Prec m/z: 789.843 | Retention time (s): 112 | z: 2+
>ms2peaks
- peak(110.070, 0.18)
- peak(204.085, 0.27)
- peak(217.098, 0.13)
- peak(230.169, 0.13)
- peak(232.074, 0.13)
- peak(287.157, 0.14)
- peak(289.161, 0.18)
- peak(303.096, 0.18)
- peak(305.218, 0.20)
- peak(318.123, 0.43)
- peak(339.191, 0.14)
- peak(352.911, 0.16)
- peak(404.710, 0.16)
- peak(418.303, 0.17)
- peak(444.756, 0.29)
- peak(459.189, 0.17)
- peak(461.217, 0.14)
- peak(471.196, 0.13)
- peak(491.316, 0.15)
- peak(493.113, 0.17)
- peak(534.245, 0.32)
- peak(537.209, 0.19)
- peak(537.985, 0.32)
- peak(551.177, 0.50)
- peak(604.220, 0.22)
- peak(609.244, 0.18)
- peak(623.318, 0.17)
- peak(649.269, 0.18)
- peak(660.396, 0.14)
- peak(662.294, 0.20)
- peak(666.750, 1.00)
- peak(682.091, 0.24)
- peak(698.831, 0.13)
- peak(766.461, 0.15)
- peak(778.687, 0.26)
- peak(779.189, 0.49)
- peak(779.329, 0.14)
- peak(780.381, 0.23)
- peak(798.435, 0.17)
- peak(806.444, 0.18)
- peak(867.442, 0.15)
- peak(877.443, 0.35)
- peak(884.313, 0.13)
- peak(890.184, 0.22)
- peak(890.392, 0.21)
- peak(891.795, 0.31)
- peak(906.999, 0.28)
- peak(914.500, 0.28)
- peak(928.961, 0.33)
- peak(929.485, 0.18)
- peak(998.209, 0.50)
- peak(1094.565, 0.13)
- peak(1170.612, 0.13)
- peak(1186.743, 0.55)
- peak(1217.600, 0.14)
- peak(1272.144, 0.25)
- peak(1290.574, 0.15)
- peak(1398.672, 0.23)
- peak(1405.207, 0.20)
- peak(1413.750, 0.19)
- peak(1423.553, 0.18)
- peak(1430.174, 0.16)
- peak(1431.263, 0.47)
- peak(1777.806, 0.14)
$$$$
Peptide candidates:
* [TMTpro]-GTC[Carbamidomethyl]FC[Carbamidomethyl]DQAC[Carbamidomethyl]R, probability 50%
Observed mass: 1577.671 Da
Assignments:
| m/z | ion |
|---|---|
| 318.123 | y2-NH3+ |
| 534.245 | y4+ |
| 623.318 | b3+ |
| 649.269 | y5+ |

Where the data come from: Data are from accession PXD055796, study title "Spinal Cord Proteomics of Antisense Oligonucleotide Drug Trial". The sample was sourced from Homo sapiens. Sample details: run type: fraction series; material: spinal cord tissue; extract: high-pH reversed-phase peptide fraction; fraction: 56. The enzyme used for digestion was trypsin. Spectra from Orbitrap Astral, fragmentation method HCD.